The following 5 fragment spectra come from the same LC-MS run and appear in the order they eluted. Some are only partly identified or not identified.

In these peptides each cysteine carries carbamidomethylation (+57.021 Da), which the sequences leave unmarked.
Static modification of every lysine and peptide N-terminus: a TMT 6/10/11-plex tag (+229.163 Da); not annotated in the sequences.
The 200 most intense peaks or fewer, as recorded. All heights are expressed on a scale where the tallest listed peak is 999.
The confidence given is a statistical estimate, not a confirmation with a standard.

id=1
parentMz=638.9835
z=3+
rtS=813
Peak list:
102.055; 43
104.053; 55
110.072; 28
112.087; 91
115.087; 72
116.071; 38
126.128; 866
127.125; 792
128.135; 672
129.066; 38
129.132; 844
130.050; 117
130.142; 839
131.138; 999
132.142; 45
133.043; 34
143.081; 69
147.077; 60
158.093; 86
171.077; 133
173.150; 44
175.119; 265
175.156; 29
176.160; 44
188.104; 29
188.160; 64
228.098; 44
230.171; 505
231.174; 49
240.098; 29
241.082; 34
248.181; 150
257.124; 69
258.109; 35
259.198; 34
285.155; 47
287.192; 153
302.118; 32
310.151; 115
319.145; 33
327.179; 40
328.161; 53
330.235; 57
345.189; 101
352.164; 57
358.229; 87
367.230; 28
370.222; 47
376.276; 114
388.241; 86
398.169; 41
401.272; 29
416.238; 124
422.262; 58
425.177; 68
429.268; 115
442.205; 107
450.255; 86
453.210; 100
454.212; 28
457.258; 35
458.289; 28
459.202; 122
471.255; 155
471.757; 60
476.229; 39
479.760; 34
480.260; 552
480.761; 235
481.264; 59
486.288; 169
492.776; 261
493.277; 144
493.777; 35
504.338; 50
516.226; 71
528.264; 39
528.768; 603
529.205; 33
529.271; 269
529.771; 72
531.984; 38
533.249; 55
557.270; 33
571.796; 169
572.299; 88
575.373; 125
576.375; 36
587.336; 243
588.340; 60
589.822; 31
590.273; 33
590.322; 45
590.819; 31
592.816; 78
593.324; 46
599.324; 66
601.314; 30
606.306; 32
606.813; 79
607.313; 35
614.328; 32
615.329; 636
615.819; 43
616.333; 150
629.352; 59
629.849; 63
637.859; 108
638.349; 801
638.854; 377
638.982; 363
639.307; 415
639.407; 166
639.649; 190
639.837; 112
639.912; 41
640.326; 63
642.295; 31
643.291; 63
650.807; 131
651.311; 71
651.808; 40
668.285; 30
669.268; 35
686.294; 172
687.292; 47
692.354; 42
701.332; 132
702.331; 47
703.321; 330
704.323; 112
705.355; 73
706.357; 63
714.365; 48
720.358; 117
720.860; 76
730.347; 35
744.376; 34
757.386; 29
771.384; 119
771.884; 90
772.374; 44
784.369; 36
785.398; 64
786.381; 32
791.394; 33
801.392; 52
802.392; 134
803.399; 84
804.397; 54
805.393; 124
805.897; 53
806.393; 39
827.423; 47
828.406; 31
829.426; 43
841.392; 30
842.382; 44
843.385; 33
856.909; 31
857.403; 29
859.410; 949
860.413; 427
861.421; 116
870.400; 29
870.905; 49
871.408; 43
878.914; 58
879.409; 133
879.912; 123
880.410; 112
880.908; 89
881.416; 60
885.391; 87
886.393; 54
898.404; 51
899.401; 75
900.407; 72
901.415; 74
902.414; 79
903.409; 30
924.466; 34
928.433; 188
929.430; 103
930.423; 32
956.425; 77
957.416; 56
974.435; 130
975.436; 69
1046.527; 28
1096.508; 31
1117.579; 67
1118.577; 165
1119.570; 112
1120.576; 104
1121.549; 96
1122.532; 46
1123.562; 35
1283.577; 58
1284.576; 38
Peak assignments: 175.12 [y1]; 476.23 [y4]; 533.25 [y5]; 590.27 [y6]; 703.32 [y7]; 352.16 [y7^2]; 802.39 [y8]; 859.41 [y9]; 974.44 [y10]; 650.81 [y13^2]; 287.19 [b1]; 358.23 [b2]; 429.27 [b3]; 486.29 [b4]; 615.33 [b5]; 785.40 [b7]; 471.26 [b8^2]; 528.77 [b9^2]; 606.81 [b11^2]; 720.36 [b14^2]; 805.39 [b16^2]; 870.91 [b17^2]; 158.09 [y1-NH3]; 459.20 [y4-NH3]; 516.23 [y5-NH3]; 686.29 [y7-NH3]; 842.38 [y9-NH3]; 956.43 [y10-H2O]; 957.42 [y10-NH3]; 1283.58 [y13-NH3]; 642.30 [y13-NH3^2]; 924.47 [b8-NH3]; 259.20 [a1]; 330.24 [a2]; 401.27 [a3]; 587.34 [a5]; 638.98 [precursor^3]; 115.09 [AA-CO internal]; 129.07 [AG internal]; 143.08 [AA internal]; 171.08 [P[Oxidation]G internal]; 228.10 [P[Oxidation]GG internal]; 240.10 [AGE-H2O internal]; 258.11 [AGE internal]; 302.12 [P[Oxidation]GM internal]; 327.18 [P[Oxidation]GR internal]; 398.17 [P[Oxidation]GGP[Oxidation]G internal]; 442.21 [P[Oxidation]GRD internal]; 529.21 [P[Oxidation]GGP[Oxidation]GM internal]; 102.06 [imm(E)]; 104.05 [imm(M)]; 112.09 [imm(R-NH3)]; 230.17 [tag ion]; 126.13 [reporter]; 127.13 [reporter]; 128.14 [reporter]; 129.13 [reporter]; 130.14 [reporter]; 131.14 [reporter]; 132.14 [reporter M+1]; 231.17 [tag ion M+1]; 471.76 [b8^2 M+1]; 529.27 [b9^2 M+1]; 529.77 [b9^2 M+2]; 588.34 [a5 M+1]; 607.31 [b11^2 M+1]; 616.33 [b5 M+1]; 651.31 [y13^2 M+1]; 651.81 [y13^2 M+2]; 687.29 [y7-NH3 M+1]; 704.32 [y7 M+1]; 720.86 [b14^2 M+1]; 803.40 [y8 M+1]; 804.40 [y8 M+2]; 805.90 [b16^2 M+1]; 806.39 [b16^2 M+2]; 843.39 [y9-NH3 M+1]; 860.41 [y9 M+1]; 861.42 [y9 M+2]; 871.41 [b17^2 M+1]; 975.44 [y10 M+1]; 1284.58 [y13-NH3 M+1]
Likeliest peptide: GAAGEP[Oxidation]GRDGVP[Oxidation]GGP[Oxidation]GMR (medium, 70%)

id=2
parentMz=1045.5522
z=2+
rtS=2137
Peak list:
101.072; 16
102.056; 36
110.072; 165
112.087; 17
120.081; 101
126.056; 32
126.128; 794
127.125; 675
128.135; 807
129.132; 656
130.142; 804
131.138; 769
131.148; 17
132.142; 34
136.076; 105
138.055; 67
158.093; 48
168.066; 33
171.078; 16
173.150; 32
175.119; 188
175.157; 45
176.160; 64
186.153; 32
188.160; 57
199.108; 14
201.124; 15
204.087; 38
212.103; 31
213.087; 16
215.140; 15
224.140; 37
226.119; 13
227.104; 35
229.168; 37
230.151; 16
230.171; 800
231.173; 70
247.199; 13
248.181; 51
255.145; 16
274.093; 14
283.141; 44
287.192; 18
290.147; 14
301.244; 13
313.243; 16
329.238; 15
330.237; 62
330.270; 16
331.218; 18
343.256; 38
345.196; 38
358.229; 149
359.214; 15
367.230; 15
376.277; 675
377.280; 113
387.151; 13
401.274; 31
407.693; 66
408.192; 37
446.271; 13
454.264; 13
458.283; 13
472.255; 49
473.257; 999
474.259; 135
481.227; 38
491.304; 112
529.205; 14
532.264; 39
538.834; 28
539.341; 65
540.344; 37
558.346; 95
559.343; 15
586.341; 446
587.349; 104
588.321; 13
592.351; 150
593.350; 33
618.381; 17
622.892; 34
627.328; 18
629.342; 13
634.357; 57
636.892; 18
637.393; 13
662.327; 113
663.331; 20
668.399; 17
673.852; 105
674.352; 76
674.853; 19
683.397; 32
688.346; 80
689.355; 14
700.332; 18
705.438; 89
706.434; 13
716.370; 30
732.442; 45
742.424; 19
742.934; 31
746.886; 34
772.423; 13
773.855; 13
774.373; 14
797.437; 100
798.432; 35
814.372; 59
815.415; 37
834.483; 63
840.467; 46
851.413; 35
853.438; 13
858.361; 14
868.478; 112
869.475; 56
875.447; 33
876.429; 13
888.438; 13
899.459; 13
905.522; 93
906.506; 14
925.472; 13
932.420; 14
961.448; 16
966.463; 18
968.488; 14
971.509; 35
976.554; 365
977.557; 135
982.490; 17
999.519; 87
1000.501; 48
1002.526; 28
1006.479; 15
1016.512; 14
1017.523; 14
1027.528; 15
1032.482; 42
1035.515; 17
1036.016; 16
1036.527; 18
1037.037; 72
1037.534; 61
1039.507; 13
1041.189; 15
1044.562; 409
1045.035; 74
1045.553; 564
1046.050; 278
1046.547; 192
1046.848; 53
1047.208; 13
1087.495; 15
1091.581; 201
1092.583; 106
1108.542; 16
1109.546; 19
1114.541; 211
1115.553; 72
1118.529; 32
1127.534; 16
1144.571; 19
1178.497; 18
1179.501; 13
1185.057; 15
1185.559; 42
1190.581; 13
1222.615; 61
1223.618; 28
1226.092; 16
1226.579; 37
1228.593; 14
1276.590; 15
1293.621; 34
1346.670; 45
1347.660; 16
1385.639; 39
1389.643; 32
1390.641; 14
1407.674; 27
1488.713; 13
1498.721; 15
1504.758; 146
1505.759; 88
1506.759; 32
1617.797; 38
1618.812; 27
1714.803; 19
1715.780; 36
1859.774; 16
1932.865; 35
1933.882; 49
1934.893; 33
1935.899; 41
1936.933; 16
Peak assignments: 376.28 [y1]; 491.30 [y2]; 592.35 [y3]; 705.44 [y4]; 834.48 [y5]; 905.52 [y6]; 976.55 [y7]; 1091.58 [y8]; 1222.62 [y9]; 1504.76 [y12]; 358.23 [b1]; 473.26 [b2]; 586.34 [b3]; 683.40 [b4]; 797.44 [b5]; 868.48 [b6]; 999.52 [b7]; 1114.54 [b8]; 1714.80 [b14]; 982.49 [b7-NH3]; 330.24 [a1]; 558.35 [a3]; 1037.04 [precursor-NH3^2]; 1045.55 [precursor^2]; 212.10 [PN internal]; 215.14 [IT internal]; 283.14 [PNA internal]; 387.15 [N[Deamidated]AAE internal]; 529.21 [PNAMN[Deamidated] internal]; 101.07 [imm(Q)]; 102.06 [imm(E)]; 230.17 [tag ion]; 126.13 [reporter]; 127.13 [reporter]; 128.14 [reporter]; 129.13 [reporter]; 130.14 [reporter]; 131.14 [reporter]; 131.15 [reporter]; 132.14 [reporter M+1]; 231.17 [tag ion M+1]; 377.28 [y1 M+1]; 474.26 [b2 M+1]; 587.35 [b3 M+1]; 593.35 [y3 M+1]; 869.48 [b6 M+1]; 977.56 [y7 M+1]; 1037.53 [precursor-NH3^2 M+1]; 1046.05 [precursor^2 M+1]; 1046.55 [precursor^2 M+2]; 1092.58 [y8 M+1]; 1115.55 [b8 M+1]; 1223.62 [y9 M+1]; 1505.76 [y12 M+1]; 1506.76 [y12 M+2]
Likeliest peptide: QDLPNAMN[Deamidated]AAEITDK (high, 99%)
Elemental formula: C83[13C]8H150N20[15N]2O31S
Explained intensity: 71%
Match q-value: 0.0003

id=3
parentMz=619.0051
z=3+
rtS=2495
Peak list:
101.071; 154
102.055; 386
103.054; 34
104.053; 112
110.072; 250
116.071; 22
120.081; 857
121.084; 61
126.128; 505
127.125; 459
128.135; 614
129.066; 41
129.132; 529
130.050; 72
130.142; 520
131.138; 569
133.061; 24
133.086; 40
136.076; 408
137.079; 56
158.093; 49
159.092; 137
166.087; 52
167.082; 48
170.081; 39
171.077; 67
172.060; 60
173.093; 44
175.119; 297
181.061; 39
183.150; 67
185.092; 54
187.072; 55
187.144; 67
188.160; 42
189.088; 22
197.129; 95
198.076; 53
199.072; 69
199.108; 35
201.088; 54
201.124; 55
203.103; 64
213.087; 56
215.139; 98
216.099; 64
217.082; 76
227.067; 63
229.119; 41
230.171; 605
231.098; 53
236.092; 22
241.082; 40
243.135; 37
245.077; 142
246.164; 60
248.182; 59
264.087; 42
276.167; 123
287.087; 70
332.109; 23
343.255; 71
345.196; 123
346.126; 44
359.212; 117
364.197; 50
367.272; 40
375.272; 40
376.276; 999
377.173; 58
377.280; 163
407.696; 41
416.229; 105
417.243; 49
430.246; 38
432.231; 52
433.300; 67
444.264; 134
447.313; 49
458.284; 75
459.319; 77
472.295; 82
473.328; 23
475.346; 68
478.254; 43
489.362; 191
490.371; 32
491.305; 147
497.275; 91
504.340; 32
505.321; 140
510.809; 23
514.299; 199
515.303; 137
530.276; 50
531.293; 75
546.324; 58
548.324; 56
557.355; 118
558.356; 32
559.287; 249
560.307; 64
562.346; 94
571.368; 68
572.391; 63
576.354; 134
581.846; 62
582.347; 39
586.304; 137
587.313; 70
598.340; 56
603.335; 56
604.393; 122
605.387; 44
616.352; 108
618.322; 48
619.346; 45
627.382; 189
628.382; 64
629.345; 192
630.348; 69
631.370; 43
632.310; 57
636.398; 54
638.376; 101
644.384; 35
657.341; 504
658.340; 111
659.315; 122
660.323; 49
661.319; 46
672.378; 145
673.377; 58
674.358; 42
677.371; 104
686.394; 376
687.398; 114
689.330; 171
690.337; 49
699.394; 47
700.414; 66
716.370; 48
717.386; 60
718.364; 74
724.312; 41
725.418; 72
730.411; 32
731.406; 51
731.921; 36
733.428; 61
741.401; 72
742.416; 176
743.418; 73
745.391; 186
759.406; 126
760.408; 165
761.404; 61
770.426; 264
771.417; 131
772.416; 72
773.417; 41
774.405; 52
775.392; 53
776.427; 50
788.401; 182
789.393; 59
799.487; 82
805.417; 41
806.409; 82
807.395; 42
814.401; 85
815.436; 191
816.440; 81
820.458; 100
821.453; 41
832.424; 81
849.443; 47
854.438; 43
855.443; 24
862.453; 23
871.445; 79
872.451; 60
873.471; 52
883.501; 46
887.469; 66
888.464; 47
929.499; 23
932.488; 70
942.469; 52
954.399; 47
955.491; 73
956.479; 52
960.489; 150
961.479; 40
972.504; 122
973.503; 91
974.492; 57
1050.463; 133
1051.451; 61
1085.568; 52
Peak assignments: 175.12 [y1]; 417.24 [y3]; 514.30 [y4]; 627.38 [y5]; 742.42 [y6]; 871.45 [y7]; 972.50 [y8]; 586.30 [b4]; 657.34 [b5]; 770.43 [b6]; 883.50 [b7]; 158.09 [y1-NH3]; 497.28 [y4-NH3]; 629.35 [a5]; 102.06 [imm(E)]; 230.17 [tag ion]; 126.13 [reporter]; 127.13 [reporter]; 128.14 [reporter]; 129.13 [reporter]; 130.14 [reporter]; 131.14 [reporter]; 515.30 [y4 M+1]; 628.38 [y5 M+1]; 630.35 [a5 M+1]; 658.34 [b5 M+1]; 743.42 [y6 M+1]; 872.45 [y7 M+1]; 973.50 [y8 M+1]
Likeliest peptide: GEP[Oxidation]GAILTEDIPLER (medium, 70%)

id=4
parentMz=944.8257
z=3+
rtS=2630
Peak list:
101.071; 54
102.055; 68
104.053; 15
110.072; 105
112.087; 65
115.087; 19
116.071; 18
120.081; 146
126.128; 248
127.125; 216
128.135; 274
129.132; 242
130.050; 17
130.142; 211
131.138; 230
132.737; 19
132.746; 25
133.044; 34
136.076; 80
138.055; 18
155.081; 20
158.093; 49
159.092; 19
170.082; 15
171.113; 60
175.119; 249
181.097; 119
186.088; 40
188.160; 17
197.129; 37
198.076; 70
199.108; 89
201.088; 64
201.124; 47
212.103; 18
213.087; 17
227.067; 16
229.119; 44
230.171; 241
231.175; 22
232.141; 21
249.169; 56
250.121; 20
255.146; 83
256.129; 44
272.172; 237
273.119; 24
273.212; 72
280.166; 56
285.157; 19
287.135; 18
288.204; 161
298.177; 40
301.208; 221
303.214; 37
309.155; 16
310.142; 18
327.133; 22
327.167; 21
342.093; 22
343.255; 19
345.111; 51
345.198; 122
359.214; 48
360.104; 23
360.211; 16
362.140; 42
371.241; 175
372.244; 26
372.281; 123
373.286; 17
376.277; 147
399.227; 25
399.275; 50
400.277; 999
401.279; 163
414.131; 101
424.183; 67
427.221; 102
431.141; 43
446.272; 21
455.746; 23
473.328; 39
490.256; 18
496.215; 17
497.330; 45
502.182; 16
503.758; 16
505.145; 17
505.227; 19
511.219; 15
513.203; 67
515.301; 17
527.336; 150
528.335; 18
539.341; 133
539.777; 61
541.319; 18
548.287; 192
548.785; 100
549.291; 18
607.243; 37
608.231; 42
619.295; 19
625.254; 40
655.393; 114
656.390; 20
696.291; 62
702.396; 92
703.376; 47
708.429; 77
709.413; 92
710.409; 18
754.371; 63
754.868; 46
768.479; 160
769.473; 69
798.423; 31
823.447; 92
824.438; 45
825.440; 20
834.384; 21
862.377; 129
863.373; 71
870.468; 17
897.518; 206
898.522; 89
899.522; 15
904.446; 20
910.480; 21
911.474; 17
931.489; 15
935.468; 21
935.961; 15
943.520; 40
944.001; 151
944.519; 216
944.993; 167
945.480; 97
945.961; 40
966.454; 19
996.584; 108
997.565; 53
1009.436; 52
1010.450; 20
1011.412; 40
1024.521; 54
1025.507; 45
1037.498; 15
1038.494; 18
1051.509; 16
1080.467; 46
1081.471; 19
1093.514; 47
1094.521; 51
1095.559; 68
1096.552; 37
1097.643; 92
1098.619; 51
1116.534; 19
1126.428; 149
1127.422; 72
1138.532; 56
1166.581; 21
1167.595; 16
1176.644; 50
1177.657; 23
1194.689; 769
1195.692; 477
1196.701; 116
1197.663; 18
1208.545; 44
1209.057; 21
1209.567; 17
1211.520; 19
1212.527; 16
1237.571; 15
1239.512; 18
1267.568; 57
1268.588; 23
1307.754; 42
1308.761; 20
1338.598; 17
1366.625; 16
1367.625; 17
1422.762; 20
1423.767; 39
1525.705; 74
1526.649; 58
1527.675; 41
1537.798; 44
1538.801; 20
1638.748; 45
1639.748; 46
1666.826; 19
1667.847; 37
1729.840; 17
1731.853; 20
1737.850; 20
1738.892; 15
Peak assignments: 175.12 [y1]; 272.17 [y2]; 371.24 [y3]; 527.34 [y5]; 655.39 [y6]; 768.48 [y7]; 897.52 [y8]; 996.58 [y9]; 1097.64 [y10]; 1194.69 [y11]; 1307.75 [y12]; 1537.80 [y14]; 301.21 [b1]; 400.28 [b2]; 497.33 [b3]; 709.41 [b5]; 823.45 [b6]; 910.48 [b7]; 1024.52 [b8]; 1095.56 [b9]; 1166.58 [b10]; 1525.71 [b13]; 158.09 [y1-NH3]; 255.15 [y2-NH3]; 703.38 [y13-NH3^2]; 273.21 [a1]; 372.28 [a2]; 171.11 [PT-CO internal]; 181.10 [PT-H2O internal]; 186.09 [NA internal]; 197.13 [VP internal]; 199.11 [PT internal]; 201.09 [AE internal]; 201.12 [TV internal]; 213.09 [PN[Deamidated] internal]; 229.12 [DL internal]; 273.12 [SNA internal]; 280.17 [PTV-H2O internal]; 285.16 [QGV internal]; 298.18 [PTV internal]; 310.14 [PPN[Deamidated] internal]; 327.13 [PN[Deamidated]N internal]; 342.09 [EDD-H2O internal]; 360.10 [EDD internal]; 424.18 [PPN[Deamidated]N internal]; 427.22 [DLPT internal]; 431.14 [AEDD internal]; 511.22 [PPN[Deamidated]NS internal]; 101.07 [imm(Q)]; 102.06 [imm(E)]; 112.09 [imm(R-NH3)]; 230.17 [tag ion]; 126.13 [reporter]; 127.13 [reporter]; 128.14 [reporter]; 129.13 [reporter]; 130.14 [reporter]; 131.14 [reporter]; 231.18 [tag ion M+1]; 372.24 [y3 M+1]; 373.29 [a2 M+1]; 401.28 [b2 M+1]; 528.34 [y5 M+1]; 898.52 [y8 M+1]; 899.52 [y8 M+2]; 1195.69 [y11 M+1]; 1196.70 [y11 M+2]; 1308.76 [y12 M+1]; 1538.80 [y14 M+1]
Likeliest peptide: AVPPN[Deamidated]NSNAAEDDLPTVELQGVVPR (low, 50%); alternatively AVPPNN[Deamidated]SNAAEDDLPTVELQGVVPR (low, 45%)
Positional isomers that this scan does not fully resolve.

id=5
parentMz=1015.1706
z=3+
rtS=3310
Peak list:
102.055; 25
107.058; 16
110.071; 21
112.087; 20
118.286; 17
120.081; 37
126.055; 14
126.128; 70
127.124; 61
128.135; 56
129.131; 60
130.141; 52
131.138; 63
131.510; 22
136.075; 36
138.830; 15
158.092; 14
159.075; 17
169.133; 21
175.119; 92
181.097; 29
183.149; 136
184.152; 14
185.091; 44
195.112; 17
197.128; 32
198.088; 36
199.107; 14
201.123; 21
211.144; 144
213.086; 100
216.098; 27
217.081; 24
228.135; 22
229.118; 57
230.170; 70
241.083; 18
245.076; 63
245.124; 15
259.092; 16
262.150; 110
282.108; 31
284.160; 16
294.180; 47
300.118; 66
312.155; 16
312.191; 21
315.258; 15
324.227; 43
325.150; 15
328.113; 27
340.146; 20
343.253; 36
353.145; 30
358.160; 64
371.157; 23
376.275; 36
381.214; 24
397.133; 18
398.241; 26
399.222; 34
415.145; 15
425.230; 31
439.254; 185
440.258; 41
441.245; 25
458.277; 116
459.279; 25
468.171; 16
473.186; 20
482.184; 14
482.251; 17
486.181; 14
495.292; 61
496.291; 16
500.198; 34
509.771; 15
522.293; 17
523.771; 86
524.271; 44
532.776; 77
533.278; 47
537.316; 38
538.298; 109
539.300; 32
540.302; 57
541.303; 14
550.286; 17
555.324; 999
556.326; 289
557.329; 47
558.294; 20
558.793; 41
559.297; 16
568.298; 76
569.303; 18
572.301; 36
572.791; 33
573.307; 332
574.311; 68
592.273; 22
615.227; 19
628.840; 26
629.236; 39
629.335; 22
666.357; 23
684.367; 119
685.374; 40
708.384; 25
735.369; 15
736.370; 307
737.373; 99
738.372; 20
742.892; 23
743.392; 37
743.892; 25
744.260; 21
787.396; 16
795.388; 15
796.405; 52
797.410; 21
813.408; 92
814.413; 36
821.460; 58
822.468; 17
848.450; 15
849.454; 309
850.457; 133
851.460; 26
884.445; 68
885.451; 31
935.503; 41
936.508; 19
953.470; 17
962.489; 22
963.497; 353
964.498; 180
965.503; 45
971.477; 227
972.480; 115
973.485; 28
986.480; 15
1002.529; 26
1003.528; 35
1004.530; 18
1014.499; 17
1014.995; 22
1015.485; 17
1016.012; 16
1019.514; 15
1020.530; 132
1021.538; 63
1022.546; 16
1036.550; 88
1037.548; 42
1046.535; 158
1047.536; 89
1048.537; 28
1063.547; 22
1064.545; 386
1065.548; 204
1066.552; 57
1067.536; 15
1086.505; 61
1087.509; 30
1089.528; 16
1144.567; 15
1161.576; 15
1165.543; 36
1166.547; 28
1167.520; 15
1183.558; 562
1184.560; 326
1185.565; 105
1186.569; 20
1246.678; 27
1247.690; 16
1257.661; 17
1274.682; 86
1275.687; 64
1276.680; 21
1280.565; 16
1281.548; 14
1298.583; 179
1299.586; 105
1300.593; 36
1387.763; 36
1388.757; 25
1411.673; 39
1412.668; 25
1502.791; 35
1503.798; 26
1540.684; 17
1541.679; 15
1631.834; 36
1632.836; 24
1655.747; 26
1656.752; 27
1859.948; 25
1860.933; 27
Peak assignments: 175.12 [y1]; 262.15 [y2]; 555.32 [y5]; 684.37 [y6]; 813.41 [y7]; 884.45 [y8]; 971.48 [y9]; 1086.51 [y10]; 1183.56 [y11]; 1298.58 [y12]; 1411.67 [y13]; 1655.75 [y15]; 343.25 [b1]; 458.28 [b2]; 573.31 [b3]; 736.37 [b4]; 849.45 [b5]; 963.50 [b6]; 1064.55 [b7]; 1274.68 [b9]; 1387.76 [b10]; 1502.79 [b11]; 1631.83 [b12]; 1859.95 [b14]; 158.09 [y1-NH3]; 245.12 [y2-NH3]; 440.26 [y4-H2O]; 441.25 [y4-NH3]; 537.32 [y5-H2O]; 538.30 [y5-NH3]; 666.36 [y6-H2O]; 953.47 [y9-H2O]; 1165.54 [y11-H2O]; 1280.57 [y12-H2O]; 1281.55 [y12-NH3]; 1046.54 [b7-H2O]; 1144.57 [b8-NH3]; 1257.66 [b9-NH3]; 315.26 [a1]; 821.46 [a5]; 935.50 [a6]; 1036.55 [a7]; 1246.68 [a9]; 159.08 [SA internal]; 169.13 [PV-CO internal]; 181.10 [TP-H2O internal]; 183.15 [PL-CO internal]; 185.09 [DP-CO internal]; 195.11 [PP internal]; 197.13 [PV internal]; 198.09 [NT-H2O internal]; 199.11 [TP internal]; 201.12 [LD-CO internal]; 211.14 [PL internal]; 213.09 [DP internal]; 216.10 [NT internal]; 217.08 [DE-CO internal]; 228.14 [LN internal]; 229.12 [LD internal]; 241.08 [EE-H2O internal]; 245.08 [DE internal]; 259.09 [EE internal]; 282.11 [PDS-H2O internal]; 284.16 [PVS internal]; 294.18 [PPV internal]; 300.12 [PDS internal]; 312.19 [TPL internal]; 324.23 [PLL internal]; 328.11 [DPD internal]; 358.16 [LDE internal]; 371.16 [PDSA internal]; 381.21 [PPVS internal]; 415.15 [DPDS internal]; 439.25 [PLLD internal]; 473.19 [DEID internal]; 500.20 [PDSAE internal]; 568.30 [PLLDE internal]; 629.24 [PDSAEE internal]; 102.06 [imm(E)]; 112.09 [imm(R-NH3)]; 136.08 [imm(Y)]; 230.17 [tag ion]; 126.13 [reporter]; 127.12 [reporter]; 128.14 [reporter]; 129.13 [reporter]; 130.14 [reporter]; 131.14 [reporter]; 184.15 [PL-CO internal M+1]; 459.28 [b2 M+1]; 539.30 [y5-NH3 M+1]; 556.33 [y5 M+1]; 557.33 [y5 M+2]; 569.30 [PLLDE internal M+1]; 574.31 [b3 M+1]; 685.37 [y6 M+1]; 737.37 [b4 M+1]; 738.37 [b4 M+2]; 814.41 [y7 M+1]; 822.47 [a5 M+1]; 850.46 [b5 M+1]; 851.46 [b5 M+2]; 885.45 [y8 M+1]; 936.51 [a6 M+1]; 964.50 [b6 M+1]; 965.50 [b6 M+2]; 972.48 [y9 M+1]; 973.49 [y9 M+2]; 1037.55 [a7 M+1]; 1047.54 [b7-H2O M+1]; 1048.54 [b7-H2O M+2]; 1065.55 [b7 M+1]; 1066.55 [b7 M+2]; 1087.51 [y10 M+1]; 1166.55 [y11-H2O M+1]; 1184.56 [y11 M+1]; 1185.57 [y11 M+2]; 1186.57 [y11 M+3]; 1247.69 [a9 M+1]; 1275.69 [b9 M+1]; 1276.68 [b9 M+2]; 1299.59 [y12 M+1]; 1300.59 [y12 M+2]; 1388.76 [b10 M+1]; 1412.67 [y13 M+1]; 1503.80 [b11 M+1]; 1632.84 [b12 M+1]; 1656.75 [y15 M+1]
Likeliest peptide: LDDYLNTPLLDEIDPDSAEEPPVSR isolated at M+1 (high, 99%)
Elemental formula: C130[13C]4H209N30[15N]O49
Explained intensity: 84%
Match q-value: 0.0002

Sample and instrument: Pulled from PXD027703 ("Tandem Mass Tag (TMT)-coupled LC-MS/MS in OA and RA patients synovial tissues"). The sample was obtained from Homo sapiens. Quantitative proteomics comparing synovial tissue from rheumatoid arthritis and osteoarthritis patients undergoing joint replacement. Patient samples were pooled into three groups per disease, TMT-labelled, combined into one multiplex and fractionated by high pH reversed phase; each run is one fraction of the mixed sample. Sample details: run type: fraction series; material: synovial tissue; mixed groups: rheumatoid arthritis pools and osteoarthritis pools; extract: high pH reversed-phase peptide fraction. Cleavage enzyme: trypsin. Mass spectrometer: Q Exactive. Fragmentation method: HCD.